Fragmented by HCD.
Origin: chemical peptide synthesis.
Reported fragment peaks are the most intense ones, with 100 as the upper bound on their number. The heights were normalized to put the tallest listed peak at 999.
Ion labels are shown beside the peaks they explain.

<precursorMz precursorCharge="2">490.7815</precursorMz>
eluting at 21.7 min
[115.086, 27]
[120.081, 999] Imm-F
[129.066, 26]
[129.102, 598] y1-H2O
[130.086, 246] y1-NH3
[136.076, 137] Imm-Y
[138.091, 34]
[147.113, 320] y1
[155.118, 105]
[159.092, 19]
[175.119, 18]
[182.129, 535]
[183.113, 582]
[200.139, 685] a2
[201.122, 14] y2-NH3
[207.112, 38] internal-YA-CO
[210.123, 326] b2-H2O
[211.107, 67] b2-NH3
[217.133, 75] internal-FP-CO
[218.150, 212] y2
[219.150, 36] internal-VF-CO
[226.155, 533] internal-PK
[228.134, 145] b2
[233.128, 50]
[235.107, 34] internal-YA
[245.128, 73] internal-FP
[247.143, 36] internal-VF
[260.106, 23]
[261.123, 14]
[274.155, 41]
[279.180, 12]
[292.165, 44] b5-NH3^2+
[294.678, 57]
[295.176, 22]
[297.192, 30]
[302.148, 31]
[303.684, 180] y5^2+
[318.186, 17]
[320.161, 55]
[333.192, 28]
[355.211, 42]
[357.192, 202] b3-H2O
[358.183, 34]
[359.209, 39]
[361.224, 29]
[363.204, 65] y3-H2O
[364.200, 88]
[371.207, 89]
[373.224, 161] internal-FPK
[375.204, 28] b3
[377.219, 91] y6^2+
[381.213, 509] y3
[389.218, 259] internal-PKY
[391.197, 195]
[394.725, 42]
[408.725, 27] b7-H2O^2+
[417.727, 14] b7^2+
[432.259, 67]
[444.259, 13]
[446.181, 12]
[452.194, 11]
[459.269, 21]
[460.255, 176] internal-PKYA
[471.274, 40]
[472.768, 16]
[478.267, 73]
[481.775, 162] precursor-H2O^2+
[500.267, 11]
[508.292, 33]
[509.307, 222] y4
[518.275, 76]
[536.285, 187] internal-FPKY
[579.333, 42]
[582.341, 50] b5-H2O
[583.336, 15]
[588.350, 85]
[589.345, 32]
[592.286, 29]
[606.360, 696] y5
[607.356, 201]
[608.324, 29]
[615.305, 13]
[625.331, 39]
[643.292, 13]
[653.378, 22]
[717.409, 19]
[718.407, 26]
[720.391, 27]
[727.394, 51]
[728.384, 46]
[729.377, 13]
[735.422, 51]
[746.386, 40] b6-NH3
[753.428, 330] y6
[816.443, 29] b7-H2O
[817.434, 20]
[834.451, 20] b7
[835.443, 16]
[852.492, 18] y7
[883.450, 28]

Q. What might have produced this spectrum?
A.
#1 QVFPKYAK [high, 99%]

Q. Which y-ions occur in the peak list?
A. y1, y2, y3, y4, y5, y6 and y7.

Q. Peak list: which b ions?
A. b2, b3 and b7.